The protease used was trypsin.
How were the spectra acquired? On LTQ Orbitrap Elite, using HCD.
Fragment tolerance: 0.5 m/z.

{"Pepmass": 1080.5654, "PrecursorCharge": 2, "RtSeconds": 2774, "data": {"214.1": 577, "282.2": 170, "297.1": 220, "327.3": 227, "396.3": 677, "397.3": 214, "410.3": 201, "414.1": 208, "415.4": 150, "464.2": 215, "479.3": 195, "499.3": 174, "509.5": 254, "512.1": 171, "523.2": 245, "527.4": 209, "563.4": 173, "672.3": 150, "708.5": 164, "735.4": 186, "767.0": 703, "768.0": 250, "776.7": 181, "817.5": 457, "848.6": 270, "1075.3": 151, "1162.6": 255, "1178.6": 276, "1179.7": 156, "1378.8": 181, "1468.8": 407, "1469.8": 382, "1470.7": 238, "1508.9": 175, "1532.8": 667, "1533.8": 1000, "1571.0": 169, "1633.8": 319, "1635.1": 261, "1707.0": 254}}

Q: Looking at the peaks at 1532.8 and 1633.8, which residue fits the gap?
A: Observed difference: 101.0. Matching residue: threonine (T). Residue mass: 101.0.

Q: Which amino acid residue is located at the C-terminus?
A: K, that is, lysine.

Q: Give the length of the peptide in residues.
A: The peptide is 21 residues long.

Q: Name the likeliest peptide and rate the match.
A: VNLSITPGSISENGIDVAM(+15.99)VK 0.95

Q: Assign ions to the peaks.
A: 767.0 -> y15++, 396.3 -> b4-H2O+, 1532.8 -> y15+, 214.1 -> b2+, 817.5 -> y16++, 1633.8 -> y16+, 1178.6 -> y11+, 848.6 -> y8+, 509.5 -> b5-H2O+, 327.3 -> b3+, 464.2 -> y4+, 527.4 -> b5+, 414.1 -> b4+, 1378.8 -> y13+, 499.3 -> a5+, 563.4 -> y5+, 708.5 -> b7-NH3+, 1179.7 -> y11+ iso1

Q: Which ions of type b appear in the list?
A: b2, b3, b4 and b5.

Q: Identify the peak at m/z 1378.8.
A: m/z: 1378.8 | Ion: y13+ | Description: the last 13 residues (SISENGIDVAMVK), charge 1+